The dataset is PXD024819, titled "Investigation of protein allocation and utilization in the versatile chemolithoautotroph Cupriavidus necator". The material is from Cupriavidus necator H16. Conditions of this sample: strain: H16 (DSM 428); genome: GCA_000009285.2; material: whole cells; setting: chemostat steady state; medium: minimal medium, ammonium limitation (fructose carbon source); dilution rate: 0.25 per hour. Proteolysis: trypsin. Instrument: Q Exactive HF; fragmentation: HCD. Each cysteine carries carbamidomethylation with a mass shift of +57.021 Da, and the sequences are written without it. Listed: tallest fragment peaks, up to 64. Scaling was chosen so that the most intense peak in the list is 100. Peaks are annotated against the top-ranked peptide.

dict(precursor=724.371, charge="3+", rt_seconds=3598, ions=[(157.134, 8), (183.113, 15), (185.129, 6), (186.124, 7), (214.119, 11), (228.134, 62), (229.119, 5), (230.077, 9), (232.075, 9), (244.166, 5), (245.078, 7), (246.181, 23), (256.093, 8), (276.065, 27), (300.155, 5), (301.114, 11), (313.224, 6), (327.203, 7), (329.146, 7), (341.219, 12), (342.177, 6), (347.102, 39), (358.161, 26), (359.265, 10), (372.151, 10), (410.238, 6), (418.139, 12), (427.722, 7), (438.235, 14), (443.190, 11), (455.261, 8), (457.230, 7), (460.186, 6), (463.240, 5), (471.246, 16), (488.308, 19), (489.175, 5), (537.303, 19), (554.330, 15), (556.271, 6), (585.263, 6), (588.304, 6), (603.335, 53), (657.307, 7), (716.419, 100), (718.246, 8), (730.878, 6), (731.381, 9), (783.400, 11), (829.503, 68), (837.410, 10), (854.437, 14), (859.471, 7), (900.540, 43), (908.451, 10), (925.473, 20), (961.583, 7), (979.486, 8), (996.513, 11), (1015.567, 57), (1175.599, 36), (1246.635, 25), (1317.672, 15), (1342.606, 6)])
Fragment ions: 157.134 int AL-28 | 185.129 int AL | 186.124 int NV-28 | 214.119 int NV | 228.134 b3 | 229.119 int ID | 230.077 int ND | 232.075 int AC | 245.078 int DE | 246.181 y2 | 276.065 int CD | 300.155 int DAL | 301.114 int NDA | 313.224 a4 | 327.203 int VLN | 329.146 int VND | 341.219 b4 | 347.102 int ACD | 358.161 int IDE | 359.265 y3 | 372.151 int NDAA | 418.139 int AACD | 438.235 b5-17 | 443.190 int NVND | 455.261 b5 | 457.230 int DEIV | 460.186 int CDAL | 471.246 int LIDE | 488.308 y4 | 537.303 b6-17 | 554.330 b6 | 588.304 y10^2 | 603.335 y5 | 716.419 y6 | 783.400 b8 | 829.503 y7 | 837.410 b9-17 | 854.437 b9 | 900.540 y8 | 908.451 b10-17 | 925.473 b10 | 979.486 b11-17 | 996.513 b11 | 1015.567 y9 | 1175.599 y10 | 1246.635 y11 | 1317.672 y12 | 1342.606 b14
Candidate peptides: {"GAVLNVNDAAACDALIDEIVK": "confident, 99%"}
Modified residues: only the fixed ones; Formula: C92H155N25O33S; Theoretical neutral mass: 2170.0940 Da; Share of listed intensity explained: 89%; Cleavages seen: 16 of 20; Organism: Cupriavidus necator; Measured neutral mass: 2170.091 Da